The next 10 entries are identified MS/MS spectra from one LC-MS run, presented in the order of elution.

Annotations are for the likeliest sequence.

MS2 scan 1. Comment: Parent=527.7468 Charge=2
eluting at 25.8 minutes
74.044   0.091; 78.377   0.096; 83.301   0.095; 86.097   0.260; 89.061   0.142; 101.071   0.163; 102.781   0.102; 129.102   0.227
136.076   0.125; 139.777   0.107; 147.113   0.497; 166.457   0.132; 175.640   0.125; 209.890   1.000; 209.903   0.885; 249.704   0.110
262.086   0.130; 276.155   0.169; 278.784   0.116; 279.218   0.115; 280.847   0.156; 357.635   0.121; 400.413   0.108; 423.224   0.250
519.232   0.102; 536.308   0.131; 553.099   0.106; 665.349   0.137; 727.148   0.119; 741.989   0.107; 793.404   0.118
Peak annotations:
147.113	y_1 +K
276.155	y_2 +E
423.224	y_3 +F
536.308	y_4 +I
665.349	y_5 +E
793.404	y_6 +Q
262.086	b_2 +M[+15.9949]N
129.102	y_1-H2O
519.232	prec-NH3^2
86.097	Imm-L/I
101.071	Imm-Q
Call: M[+15.9949]NQEIFEK
Certainty: 0.99
Calculated monoisotopic mass: 1053.4801 Da | Error: -1.0 ppm | Intensity explained: 36% | Source protein: Acyl carrier protein (acpP, P20804) | Precursor neutral mass: 1053.479 Da

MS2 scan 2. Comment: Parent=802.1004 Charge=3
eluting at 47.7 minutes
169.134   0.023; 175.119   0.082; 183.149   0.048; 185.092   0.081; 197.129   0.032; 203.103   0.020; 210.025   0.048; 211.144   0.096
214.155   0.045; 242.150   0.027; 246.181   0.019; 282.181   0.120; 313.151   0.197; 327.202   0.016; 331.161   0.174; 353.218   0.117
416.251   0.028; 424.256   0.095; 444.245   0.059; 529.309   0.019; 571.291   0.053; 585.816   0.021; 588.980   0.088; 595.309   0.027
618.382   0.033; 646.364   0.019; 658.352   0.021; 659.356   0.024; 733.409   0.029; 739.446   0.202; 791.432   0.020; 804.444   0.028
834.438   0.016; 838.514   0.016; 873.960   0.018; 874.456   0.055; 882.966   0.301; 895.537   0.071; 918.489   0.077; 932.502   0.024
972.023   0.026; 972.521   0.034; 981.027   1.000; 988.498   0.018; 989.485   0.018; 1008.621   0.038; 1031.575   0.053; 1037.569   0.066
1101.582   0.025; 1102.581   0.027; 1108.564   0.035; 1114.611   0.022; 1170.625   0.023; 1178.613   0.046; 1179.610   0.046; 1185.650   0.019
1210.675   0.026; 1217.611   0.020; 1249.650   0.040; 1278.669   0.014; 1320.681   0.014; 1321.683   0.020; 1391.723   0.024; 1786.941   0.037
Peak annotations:
175.119	y_1 +R
646.364	y_5
1170.625	y_10
585.816	y_10^2
834.438	y_15^2
882.966	y_16^2 +P
932.502	y_17^2 +V
981.027	y_18^2 +P
1037.569	y_19^2 +I
203.103	b_2 +TT
331.161	b_3 +Q
444.245	b_4 +I
873.960	y_16-H2O^2
874.456	y_16-NH3^2
972.023	y_18-H2O^2
972.521	y_18-NH3^2
185.092	b_2-H2O
313.151	b_3-H2O
416.251	a_4
169.134	internal-PV-CO
183.149	internal-IP-CO
197.129	internal-PV
211.144	internal-IP
214.155	internal-QI-CO
242.150	internal-QI
282.181	internal-ALP
595.309	internal-PPVVSD
Call: TTQIPVPPVVSDQALPDRISDR
Certainty: 0.90
Calculated monoisotopic mass: 2403.2758 Da | Error: +1.5 ppm | Intensity explained: 64% | Source protein: GMP synthase [glutamine-hydrolyzing] (guaA, P49057) | Precursor neutral mass: 2403.279 Da

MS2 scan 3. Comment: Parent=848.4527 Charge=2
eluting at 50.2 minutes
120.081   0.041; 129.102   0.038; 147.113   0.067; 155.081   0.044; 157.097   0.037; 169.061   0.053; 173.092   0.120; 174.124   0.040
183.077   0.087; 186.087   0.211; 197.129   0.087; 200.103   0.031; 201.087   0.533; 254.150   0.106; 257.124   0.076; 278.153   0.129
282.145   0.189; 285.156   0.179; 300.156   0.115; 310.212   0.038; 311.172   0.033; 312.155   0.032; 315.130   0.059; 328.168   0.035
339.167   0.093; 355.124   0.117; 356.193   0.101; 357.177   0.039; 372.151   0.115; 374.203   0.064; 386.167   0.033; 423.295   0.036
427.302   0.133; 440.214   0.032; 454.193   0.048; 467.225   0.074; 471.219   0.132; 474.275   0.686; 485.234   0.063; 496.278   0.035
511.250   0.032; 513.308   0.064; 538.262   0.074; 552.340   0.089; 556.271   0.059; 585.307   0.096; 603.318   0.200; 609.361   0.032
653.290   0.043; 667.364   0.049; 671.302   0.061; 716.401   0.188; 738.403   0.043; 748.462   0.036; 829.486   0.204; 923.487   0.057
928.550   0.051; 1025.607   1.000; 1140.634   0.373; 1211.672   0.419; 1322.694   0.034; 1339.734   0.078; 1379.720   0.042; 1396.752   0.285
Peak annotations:
147.113	y_1 +K
278.153	y_2 +M
474.275	y_4 +PV
603.318	y_5 +E
716.401	y_6 +L
829.486	y_7 +L
928.550	y_8 +V
1025.607	y_9 +P
513.308	y_9^2
1140.634	y_10 +D
1211.672	y_11 +A
1339.734	y_12 +Q
1396.752	y_13 +G
201.087	b_2 +EA
300.156	b_3 +V
357.177	b_4 +G
485.234	b_5 +Q
556.271	b_6 +A
671.302	b_7 +D
129.102	y_1-H2O
585.307	y_5-H2O
1322.694	y_12-NH3
1379.720	y_13-NH3
183.077	b_2-H2O
282.145	b_3-H2O
339.167	b_4-H2O
467.225	b_5-H2O
538.262	b_6-H2O
653.290	b_7-H2O
173.092	a_2
157.097	internal-VG
186.087	internal-GQ
197.129	internal-PV
200.103	internal-QA
257.124	internal-GQA
285.156	internal-VGQ
310.212	internal-PVL
312.155	internal-DPV
315.130	internal-QAD
328.168	internal-PVM
356.193	internal-AVGQ
372.151	internal-GQAD
423.295	internal-PVLL
552.340	internal-PVLLE
Call: EAVGQADPVLLEPVMK
Certainty: 0.99
Calculated monoisotopic mass: 1694.8913 Da | Error: -0.3 ppm | Intensity explained: 85% | Source protein: Elongation factor G 2 (fusB, P74228) | Precursor neutral mass: 1694.891 Da

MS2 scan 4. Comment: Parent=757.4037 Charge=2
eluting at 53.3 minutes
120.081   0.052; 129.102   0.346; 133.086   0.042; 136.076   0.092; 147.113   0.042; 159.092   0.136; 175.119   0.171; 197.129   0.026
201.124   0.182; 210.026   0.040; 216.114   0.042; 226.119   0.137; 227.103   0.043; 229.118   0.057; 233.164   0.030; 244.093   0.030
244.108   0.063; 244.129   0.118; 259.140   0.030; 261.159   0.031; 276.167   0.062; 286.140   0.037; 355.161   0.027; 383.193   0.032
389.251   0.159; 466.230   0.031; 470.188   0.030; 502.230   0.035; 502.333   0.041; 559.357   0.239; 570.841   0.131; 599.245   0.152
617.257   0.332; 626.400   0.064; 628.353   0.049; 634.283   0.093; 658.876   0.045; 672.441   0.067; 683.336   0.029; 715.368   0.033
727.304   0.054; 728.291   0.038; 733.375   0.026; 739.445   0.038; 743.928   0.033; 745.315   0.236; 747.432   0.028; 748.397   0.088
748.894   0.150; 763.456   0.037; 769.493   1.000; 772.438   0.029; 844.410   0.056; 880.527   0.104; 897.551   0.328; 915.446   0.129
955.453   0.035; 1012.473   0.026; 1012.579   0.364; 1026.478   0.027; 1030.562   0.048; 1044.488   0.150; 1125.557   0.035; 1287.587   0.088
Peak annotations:
175.119	y_1 +R
276.167	y_2 +T
389.251	y_3 +L
502.333	y_4 +I
559.357	y_5 +G
672.441	y_6 +L
769.493	y_7 +P
897.551	y_8 +Q
1012.579	y_9 +D
570.841	y_10^2 +K
628.353	y_11^2 +D
502.230	b_4
617.257	b_5 +D
745.315	b_6 +Q
955.453	b_8 +PL
1012.473	b_9 +G
1125.557	b_10 +I
259.140	y_2-NH3
880.527	y_8-NH3
599.245	b_5-H2O
727.304	b_6-H2O
728.291	b_6-NH3
748.397	prec-H2O^2
748.894	prec-NH3^2
226.119	internal-QP
244.093	internal-DQ
244.129	internal-DK
120.081	Imm-F
Call: [-17.0265]-QFDKDQPLGILTR
Certainty: 0.99
Calculated monoisotopic mass: 1512.7936 Da | Error: -0.5 ppm | Intensity explained: 65% | Source protein: L-threonylcarbamoyladenylate synthase (slr0006, Q55667) | Precursor neutral mass: 1512.793 Da

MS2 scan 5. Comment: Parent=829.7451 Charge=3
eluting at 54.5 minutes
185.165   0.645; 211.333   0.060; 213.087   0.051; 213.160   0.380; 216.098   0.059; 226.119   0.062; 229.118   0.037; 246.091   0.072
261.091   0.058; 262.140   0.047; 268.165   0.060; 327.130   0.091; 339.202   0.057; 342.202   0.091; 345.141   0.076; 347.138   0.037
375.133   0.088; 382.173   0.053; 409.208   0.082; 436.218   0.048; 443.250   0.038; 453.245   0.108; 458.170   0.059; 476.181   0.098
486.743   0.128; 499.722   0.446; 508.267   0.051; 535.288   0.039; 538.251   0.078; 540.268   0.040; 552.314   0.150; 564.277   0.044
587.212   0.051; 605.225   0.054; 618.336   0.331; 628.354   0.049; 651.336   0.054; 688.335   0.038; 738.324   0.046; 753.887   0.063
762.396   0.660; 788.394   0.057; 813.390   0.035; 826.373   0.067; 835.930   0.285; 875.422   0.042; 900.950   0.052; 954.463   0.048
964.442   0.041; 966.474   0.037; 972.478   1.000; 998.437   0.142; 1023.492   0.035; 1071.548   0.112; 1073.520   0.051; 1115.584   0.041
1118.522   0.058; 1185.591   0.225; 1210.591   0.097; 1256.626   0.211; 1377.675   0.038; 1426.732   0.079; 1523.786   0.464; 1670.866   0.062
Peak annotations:
262.140	y_2 +DK
409.208	y_3 +F
538.251	y_4 +E
651.336	y_5 +L
788.394	y_6 +H
875.422	y_7 +S
972.478	y_8 +P
486.743	y_8^2
1071.548	y_9 +V
1185.591	y_10 +N
1256.626	y_11 +A
1426.732	y_13 +GL
1523.786	y_14 +P
762.396	y_14^2
1670.866	y_15 +F
835.930	y_15^2
1073.520	y_19^2
213.160	b_2 +LV
342.202	b_3 +E
443.250	b_4 +T
688.335	b_6 +NM
964.442	b_8 +EF
1118.522	b_10 +PG
954.463	y_8-H2O
753.887	y_14-NH3^2
540.268	b_5-NH3
185.165	a_2
216.098	internal-TN
229.118	internal-VE
246.091	internal-NM
261.091	internal-ME
268.165	internal-PGL
327.130	internal-ETN-H2O
339.202	internal-PGLA
345.141	internal-ETN
347.138	internal-TNM
375.133	internal-NME
453.245	internal-PGLAN
476.181	internal-ETNM
552.314	internal-PGLANV
564.277	internal-PSHLE
Call: LVETNMEFPGLANVPSHLEFDK
Certainty: 0.99
Calculated monoisotopic mass: 2486.2152 Da | Error: -0.7 ppm | Intensity explained: 76% | Source protein: Small ribosomal subunit protein uS4 (rpsD, P48939) | Precursor neutral mass: 2486.213 Da

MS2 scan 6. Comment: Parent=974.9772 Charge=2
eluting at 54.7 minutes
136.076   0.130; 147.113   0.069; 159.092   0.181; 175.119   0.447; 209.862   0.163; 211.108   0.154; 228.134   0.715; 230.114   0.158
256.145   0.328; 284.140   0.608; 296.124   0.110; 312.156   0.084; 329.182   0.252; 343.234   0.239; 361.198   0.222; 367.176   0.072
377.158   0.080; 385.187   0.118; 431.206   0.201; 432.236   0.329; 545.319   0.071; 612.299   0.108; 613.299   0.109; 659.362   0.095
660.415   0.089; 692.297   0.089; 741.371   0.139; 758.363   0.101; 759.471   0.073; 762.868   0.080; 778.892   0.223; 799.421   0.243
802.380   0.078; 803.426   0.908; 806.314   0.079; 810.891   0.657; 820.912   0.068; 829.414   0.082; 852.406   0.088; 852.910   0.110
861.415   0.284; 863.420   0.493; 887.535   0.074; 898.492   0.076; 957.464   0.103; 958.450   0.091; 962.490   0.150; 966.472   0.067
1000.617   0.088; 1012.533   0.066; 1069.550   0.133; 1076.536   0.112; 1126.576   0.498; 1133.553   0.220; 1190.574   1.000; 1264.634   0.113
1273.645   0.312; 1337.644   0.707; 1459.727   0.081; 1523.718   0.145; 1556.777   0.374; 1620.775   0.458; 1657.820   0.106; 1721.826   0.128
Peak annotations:
175.119	y_1 +R
361.198	y_2 +W
432.236	y_3 +A
545.319	y_4 +I
659.362	y_5 +N
863.420	y_7 +GM[+15.9949]
962.490	y_8 +V
1076.536	y_9 +N
1133.553	y_10 +G
1190.574	y_11 +G
1337.644	y_12 +F
1523.718	y_13 +W
1620.775	y_14 +P
810.891	y_14^2
1721.826	y_15 +T
861.415	y_15^2
228.134	b_2 +VQ
329.182	b_3 +T
799.421	y_7-CH4SO
898.492	y_8-CH4SO
1012.533	y_9-CH4SO
1069.550	y_10-CH4SO
1126.576	y_11-CH4SO
1273.645	y_12-CH4SO
1459.727	y_13-CH4SO
1556.777	y_14-CH4SO
778.892	y_14-CH4SO^2
802.380	y_14-NH3^2
1657.820	y_15-CH4SO
829.414	y_15-CH4SO^2
852.406	y_15-H2O^2
852.910	y_15-NH3^2
211.108	b_2-NH3
312.156	b_3-NH3
741.371	b_6-H2O
966.472	prec-NH3^2
230.114	internal-QT
256.145	internal-PW-CO
284.140	internal-PW
367.176	internal-TPW-H2O
385.187	internal-TPW
431.206	internal-PWF
159.092	Imm-W
Call: VQTPWFGGNVGM[+15.9949]NIAWR
Certainty: 0.99
Calculated monoisotopic mass: 1947.9414 Da | Error: -0.8 ppm | Intensity explained: 79% | Source protein: Orange carotenoid-binding protein (slr1963, P74102) | Precursor neutral mass: 1947.940 Da

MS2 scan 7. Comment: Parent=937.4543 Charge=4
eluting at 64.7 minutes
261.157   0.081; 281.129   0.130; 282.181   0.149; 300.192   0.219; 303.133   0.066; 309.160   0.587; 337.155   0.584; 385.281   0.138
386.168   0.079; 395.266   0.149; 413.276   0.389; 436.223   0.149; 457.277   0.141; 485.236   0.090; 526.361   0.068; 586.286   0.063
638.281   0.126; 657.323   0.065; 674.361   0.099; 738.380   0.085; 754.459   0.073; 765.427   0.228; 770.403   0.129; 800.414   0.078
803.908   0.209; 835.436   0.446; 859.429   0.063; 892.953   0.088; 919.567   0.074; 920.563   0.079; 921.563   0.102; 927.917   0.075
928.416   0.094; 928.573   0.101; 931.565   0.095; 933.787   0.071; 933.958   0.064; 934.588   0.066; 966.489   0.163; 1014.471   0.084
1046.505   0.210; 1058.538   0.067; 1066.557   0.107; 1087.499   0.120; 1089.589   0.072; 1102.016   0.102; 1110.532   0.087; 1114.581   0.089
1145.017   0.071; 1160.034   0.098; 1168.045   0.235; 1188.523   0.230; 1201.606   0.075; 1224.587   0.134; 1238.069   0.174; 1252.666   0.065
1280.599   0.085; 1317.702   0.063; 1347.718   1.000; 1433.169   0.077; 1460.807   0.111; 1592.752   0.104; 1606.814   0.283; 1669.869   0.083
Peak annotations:
738.380	y_6
1066.557	y_9 +TNL
1669.869	y_14
835.436	y_14^2
892.953	y_15^2 +D
966.489	y_16^2 +F
1046.505	y_17^2 +C[+57.0215]
1110.532	y_18^2 +Q
1168.045	y_19^2 +D
1224.587	y_20^2 +I
386.168	b_4
485.236	b_5 +V
586.286	b_6 +T
657.323	b_7 +A
770.403	b_8 +L
1102.016	y_18-NH3^2
1280.599	y_21-NH3^2
Call: ADAQVTALLSAEEIDQC[+57.0215]FDPQQHLTNLAEIYSR
Certainty: 0.90
Calculated monoisotopic mass: 3745.7894 Da | Error: -0.3 ppm | Intensity explained: 24% | Source protein: Adenylosuccinate lyase (purB, P74384) | Precursor neutral mass: 3745.788 Da
Looks chimeric with: LSVIIPIYNEIQTIEK (2+), giving b_3 300.192, b_4 413.276, b_5 526.361, y_11 1347.718, y_12 1460.807

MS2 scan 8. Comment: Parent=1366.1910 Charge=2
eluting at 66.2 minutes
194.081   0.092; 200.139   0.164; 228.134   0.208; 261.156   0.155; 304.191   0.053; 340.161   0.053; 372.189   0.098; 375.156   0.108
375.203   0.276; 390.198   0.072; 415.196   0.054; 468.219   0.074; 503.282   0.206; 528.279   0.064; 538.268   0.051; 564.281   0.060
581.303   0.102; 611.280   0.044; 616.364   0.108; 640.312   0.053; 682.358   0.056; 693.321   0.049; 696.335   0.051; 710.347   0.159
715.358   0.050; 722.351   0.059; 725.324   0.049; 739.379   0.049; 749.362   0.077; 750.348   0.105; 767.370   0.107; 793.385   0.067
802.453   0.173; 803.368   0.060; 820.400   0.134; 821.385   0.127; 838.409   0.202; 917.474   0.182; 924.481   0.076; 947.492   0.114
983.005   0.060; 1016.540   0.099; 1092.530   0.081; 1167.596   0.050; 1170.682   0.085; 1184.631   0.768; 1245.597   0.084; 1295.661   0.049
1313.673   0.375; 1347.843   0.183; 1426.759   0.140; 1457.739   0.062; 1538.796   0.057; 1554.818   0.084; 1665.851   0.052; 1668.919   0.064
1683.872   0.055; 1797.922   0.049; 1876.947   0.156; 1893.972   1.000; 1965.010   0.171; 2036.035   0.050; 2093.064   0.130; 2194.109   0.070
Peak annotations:
261.156	y_2 +NK
390.198	y_3 +E
503.282	y_4 +L
616.364	y_5 +L
802.453	y_6 +W
917.474	y_7 +D
1016.540	y_8 +V
1184.631	y_10 +PA
1313.673	y_11 +E
1426.759	y_12 +I
1554.818	y_13 +Q
1893.972	y_16 +PNQ
947.492	y_16^2
1965.010	y_17 +A
983.005	y_17^2
2036.035	y_18 +A
2093.064	y_19 +G
2194.109	y_20 +T
228.134	b_2 +NI
375.203	b_3 +F
538.268	b_4 +Y
696.335	b_6 +TG
767.370	b_7 +A
838.409	b_8 +A
372.189	y_3-H2O
1167.596	y_10-NH3
1295.661	y_11-H2O
1665.851	y_14-NH3
1876.947	y_16-NH3
749.362	b_7-H2O
750.348	b_7-NH3
820.400	b_8-H2O
821.385	b_8-NH3
200.139	a_2
739.379	a_7
340.161	internal-PNQ
415.196	internal-DWL
468.219	internal-PNQQ
528.279	internal-DWLL
581.303	internal-PNQQI
682.358	internal-PAVDWL
710.347	internal-PNQQIE
Call: NIFYTGAAPNQQIEPAVDWLLENK
Certainty: 0.99
Calculated monoisotopic mass: 2730.3653 Da | Error: +0.8 ppm | Intensity explained: 81% | Source protein: Negative aliphatic amidase regulator (amiC, P74390) | Precursor neutral mass: 2730.367 Da

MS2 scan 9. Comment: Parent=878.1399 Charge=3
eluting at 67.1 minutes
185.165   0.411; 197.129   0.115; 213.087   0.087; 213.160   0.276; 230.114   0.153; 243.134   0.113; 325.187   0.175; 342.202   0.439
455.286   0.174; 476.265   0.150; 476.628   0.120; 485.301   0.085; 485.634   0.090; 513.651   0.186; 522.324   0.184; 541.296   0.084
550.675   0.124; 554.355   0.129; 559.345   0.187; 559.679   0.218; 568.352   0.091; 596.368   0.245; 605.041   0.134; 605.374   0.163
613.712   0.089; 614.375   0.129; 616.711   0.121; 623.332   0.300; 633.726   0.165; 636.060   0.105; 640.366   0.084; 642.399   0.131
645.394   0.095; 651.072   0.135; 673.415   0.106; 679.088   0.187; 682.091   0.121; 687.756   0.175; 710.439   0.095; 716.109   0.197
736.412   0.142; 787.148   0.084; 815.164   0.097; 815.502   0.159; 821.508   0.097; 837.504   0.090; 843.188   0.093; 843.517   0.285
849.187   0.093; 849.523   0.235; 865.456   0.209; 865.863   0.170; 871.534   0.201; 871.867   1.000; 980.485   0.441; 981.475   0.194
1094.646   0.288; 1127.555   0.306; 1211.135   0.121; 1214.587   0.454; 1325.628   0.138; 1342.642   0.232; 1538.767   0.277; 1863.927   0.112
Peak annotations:
476.265	y_4
623.332	y_5 +F
736.412	y_6 +L
865.456	y_7 +E
980.485	y_8 +D
1127.555	y_9 +F
1214.587	y_10 +S
1342.642	y_11 +Q
1538.767	y_13 +PV
1863.927	y_16 +PDI
213.160	b_2 +IV
342.202	b_3 +E
455.286	b_4 +I
554.355	b_5 +V
1094.646	b_10
1325.628	y_11-NH3
185.165	a_2
325.187	internal-PVQ
Call: IVEIVSKPDIPVQSFDELFAMVR
Certainty: 0.99
Calculated monoisotopic mass: 2631.3982 Da | Error: -0.1 ppm | Intensity explained: 39% | Source protein: Ycf39 protein (ycf39, P74029) | Precursor neutral mass: 2631.398 Da

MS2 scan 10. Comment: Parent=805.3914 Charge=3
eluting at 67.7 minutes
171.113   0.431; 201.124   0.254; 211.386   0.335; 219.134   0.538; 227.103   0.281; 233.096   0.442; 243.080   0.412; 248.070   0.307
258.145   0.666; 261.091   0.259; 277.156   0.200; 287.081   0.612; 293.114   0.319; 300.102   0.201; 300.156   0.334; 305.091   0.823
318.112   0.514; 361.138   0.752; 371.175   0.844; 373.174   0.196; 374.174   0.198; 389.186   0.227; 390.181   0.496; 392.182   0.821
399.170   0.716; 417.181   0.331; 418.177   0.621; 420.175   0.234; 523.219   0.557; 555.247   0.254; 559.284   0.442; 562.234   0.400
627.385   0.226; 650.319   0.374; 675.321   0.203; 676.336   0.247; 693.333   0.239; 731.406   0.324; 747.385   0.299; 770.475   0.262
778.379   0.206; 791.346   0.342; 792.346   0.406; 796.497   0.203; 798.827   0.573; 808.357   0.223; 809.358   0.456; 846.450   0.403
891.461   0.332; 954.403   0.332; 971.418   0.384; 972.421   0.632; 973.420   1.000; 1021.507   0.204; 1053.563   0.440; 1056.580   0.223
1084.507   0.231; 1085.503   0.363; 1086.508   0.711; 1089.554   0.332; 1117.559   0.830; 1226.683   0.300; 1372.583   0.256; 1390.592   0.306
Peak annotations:
650.319	y_6
778.379	y_7 +Q
891.461	y_8 +L
1117.559	y_10 +PE
559.284	y_10^2
300.156	b_3 +ADL
1021.507	b_9
258.145	y_2-H2O
1053.563	y_10-CH4SO
Call: ADLVTQMVYEFPELQGIM[+15.9949]GEK
Certainty: 0.90
Calculated monoisotopic mass: 2413.1545 Da | Error: -0.9 ppm | Intensity explained: 15% | Source protein: Glycine--tRNA ligase beta subunit (glyS, Q55690) | Precursor neutral mass: 2413.152 Da
Looks chimeric with: EMGVYLDYIC[+57.0215]SGLS (2+), giving y_2 219.134, b_2 261.091, b_3 318.112, b_4 417.181, y_5 523.219, b_6 693.333, b_7 808.357, b_8 971.418, b_9 1084.507

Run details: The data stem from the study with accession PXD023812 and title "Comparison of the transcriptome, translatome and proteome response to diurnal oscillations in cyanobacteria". Species: Synechocystis sp. PCC 6803 substr. GT-I. Conditions of this sample: strain: PCC 6803 substrain GT-I; material: cells; medium: BG-11; setting: turbidostat photobioreactor, artificial day-night light regime, 7% CO2. The proteins were cleaved with trypsin. Instrument and fragmentation method: Q Exactive HF, HCD.